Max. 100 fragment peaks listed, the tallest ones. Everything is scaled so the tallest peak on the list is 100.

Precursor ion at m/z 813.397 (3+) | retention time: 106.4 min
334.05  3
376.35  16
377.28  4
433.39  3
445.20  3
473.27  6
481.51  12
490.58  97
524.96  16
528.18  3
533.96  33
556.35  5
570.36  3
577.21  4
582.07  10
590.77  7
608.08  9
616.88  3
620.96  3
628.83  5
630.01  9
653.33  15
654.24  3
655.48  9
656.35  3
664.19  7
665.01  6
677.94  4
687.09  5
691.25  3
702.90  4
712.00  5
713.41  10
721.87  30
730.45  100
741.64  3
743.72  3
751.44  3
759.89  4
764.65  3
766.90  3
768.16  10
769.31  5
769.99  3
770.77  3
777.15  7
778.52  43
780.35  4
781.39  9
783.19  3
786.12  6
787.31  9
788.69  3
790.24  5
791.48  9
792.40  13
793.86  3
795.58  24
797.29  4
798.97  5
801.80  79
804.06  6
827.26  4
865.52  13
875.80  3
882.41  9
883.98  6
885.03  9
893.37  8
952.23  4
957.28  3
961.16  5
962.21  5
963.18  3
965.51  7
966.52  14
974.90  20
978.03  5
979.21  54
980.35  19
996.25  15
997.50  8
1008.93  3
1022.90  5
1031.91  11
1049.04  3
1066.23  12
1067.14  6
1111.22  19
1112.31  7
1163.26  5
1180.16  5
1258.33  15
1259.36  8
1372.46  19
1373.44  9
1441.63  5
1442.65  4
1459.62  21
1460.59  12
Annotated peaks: 376.35 -> y1 | 377.28 -> y1 13C | 445.20 -> b2 | 490.58 -> y6^2 or y2 | 533.96 -> y7^2 | 590.77 -> y8^2 | 608.08 -> b3 | 630.01 -> b9^2 | 653.33 -> y3 | 654.24 -> y3 13C | 664.19 -> y9^2 | 721.87 -> y10^2 | 730.45 -> b11^2 | 768.16 -> y4 | 769.31 -> y4 13C | 778.52 -> b5 or b12^2 | 787.31 -> y11^2 | 865.52 -> b6 | 882.41 -> y5 | 974.90 -> b15^2 | 979.21 -> y6 | 980.35 -> y6 13C | 996.25 -> b7 | 1031.91 -> b16^2 or y16-H2O^2 | 1066.23 -> y7 | 1067.14 -> y7 13C | 1111.22 -> b8 | 1112.31 -> b8 13C | 1258.33 -> b9 | 1259.36 -> b9 13C | 1372.46 -> b10 | 1373.44 -> b10 13C | 1459.62 -> b11 | 1460.59 -> b11 13C
Proposed peptides:
  [TMT6plex]-QSYGLSMDFNSPNDYNK[TMT6plex], very strong, 99%
Mods: a TMT 6/10/11-plex tag on the N-terminus and a TMT 6/10/11-plex tag on K17; Chemical formula: C101[13C]8H162N24[15N]2O35S; Monoisotopic mass: 2437.1626 Da; Share of listed intensity explained: 60%; Backbone bonds with an ion: 13 of 16; Source protein: AT-rich interactive domain-containing protein 2 (ARID2, Q68CP9); Residues: 144-160; Protein's organism: Homo sapiens; Neutral mass: 2437.169 Da

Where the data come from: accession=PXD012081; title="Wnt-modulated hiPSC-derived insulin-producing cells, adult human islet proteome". Taxonomy: Homo sapiens. Recorded for this sample: run type: fraction series; material: hiPSC-derived pancreatic endocrine cells and adult pancreatic islets (mixed in TMT pool); extract: basic pH reversed-phase peptide fraction. The digest was prepared with trypsin. Spectra from Orbitrap Fusion, fragmentation method CID. Fragment masses are of low resolution, good to about 0.5 m/z.